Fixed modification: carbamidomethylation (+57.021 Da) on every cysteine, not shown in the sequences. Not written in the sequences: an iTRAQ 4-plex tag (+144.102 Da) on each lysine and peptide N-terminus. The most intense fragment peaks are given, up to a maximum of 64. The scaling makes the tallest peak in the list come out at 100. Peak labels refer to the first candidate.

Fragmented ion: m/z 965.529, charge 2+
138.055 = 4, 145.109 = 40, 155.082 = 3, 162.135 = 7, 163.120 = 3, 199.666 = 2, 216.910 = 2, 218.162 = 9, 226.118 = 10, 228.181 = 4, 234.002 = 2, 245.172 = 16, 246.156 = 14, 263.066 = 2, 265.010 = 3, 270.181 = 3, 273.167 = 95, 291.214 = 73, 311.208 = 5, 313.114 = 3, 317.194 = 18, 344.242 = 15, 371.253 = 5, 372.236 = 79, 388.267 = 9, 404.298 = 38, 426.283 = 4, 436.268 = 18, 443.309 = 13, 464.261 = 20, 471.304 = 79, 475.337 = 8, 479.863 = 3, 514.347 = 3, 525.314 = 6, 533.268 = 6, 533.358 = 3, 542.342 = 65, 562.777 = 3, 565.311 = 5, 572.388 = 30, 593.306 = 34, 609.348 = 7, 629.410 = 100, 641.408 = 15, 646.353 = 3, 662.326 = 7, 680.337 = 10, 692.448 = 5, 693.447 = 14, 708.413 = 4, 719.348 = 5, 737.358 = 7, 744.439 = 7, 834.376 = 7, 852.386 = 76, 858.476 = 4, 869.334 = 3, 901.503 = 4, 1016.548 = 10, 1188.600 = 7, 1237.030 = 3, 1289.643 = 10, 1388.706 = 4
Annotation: 145.109: cleaved tag | 155.082: internal GP | 226.118: internal GPA | 245.172: a1 | 270.181: internal VVA | 273.167: b1 | 291.214: y1 | 344.242: a2 | 372.236: b2 | 404.298: y2 | 443.309: a3 | 471.304: b3 | 475.337: y3 | 514.347: a4 | 525.314: b4-NH3 | 542.342: b4 | 572.388: y4 | 629.410: y5 | 641.408: b5 | 744.439: y6 | 858.476: y7 | 1016.548: y9 | 1188.600: y11 | 1289.643: y12 | 1388.706: y13
Likeliest peptide: QVVAVTGDGTNDGPALK - 0.99
Molecular formula: C77[13C]6H140N22[15N]2O28
Matched intensity: 68%
Bond coverage: 14 of 16
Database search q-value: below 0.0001

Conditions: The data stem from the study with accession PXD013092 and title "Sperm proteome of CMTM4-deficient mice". The sample comes from Mus musculus. Sample conditions: material: sperm; itraq mix: Cmtm4 knockout and wild type. Proteins were subjected to digestion with trypsin. Instrument for these spectra: Q Exactive.